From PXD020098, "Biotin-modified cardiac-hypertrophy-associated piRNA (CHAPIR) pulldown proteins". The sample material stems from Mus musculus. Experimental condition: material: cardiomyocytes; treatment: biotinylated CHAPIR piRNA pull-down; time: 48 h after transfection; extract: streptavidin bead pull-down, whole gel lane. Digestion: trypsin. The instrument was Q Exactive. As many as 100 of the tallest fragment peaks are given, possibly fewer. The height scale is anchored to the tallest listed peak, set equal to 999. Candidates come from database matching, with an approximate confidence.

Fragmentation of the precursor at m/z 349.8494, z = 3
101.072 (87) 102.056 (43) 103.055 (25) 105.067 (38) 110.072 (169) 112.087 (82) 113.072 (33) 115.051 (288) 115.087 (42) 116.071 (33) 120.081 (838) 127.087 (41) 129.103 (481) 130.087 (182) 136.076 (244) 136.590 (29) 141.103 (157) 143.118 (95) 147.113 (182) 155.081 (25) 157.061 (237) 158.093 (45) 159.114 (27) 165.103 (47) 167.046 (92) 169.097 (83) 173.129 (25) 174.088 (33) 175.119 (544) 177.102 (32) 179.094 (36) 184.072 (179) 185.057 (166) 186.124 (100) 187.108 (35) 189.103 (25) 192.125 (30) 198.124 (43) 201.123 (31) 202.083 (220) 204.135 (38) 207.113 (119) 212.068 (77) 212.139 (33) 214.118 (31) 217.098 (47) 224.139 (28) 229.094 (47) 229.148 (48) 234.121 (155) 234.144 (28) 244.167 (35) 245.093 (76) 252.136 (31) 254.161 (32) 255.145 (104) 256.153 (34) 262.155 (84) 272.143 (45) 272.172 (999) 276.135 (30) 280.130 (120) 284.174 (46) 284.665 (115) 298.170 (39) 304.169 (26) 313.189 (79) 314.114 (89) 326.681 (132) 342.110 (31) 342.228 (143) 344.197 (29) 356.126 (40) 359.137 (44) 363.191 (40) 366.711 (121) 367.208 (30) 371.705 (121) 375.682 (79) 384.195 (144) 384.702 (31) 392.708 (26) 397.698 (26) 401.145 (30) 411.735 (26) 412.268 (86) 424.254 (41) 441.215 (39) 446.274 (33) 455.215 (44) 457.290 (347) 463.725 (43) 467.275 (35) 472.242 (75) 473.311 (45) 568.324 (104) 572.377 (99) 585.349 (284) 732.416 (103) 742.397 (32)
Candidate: SNNFQK(cam)PR
Estimated confidence: 90%
Also possible: none close
Modifications: carbamidomethylation on K6
Elemental formula: C44H70N16O14
Explained intensity: 45%
Bonds covered: 6 of 7
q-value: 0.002
Order not fixed by the main ion series: S1-N2
Matched peaks: 101.07 (imm Q), 112.09 (imm R-17), 120.08 (imm F), 136.59 (y2(2+)), 158.09 (y1-17), 174.09 (a2), 175.12 (y1), 184.07 (b2-18), 185.06 (b2-17), 202.08 (b2), 229.09 (NN internal), 229.15 (y3(2+)), 254.16 (y2-18), 255.15 (y2-17), 272.17 (y2), 276.14 (FQ internal), 284.67 (y4-17(2+)), 366.71 (y5(2+)), 457.29 (y3), 472.24 (y7-17(2+)), 568.32 (y4-17), 585.35 (y4), 732.42 (y5)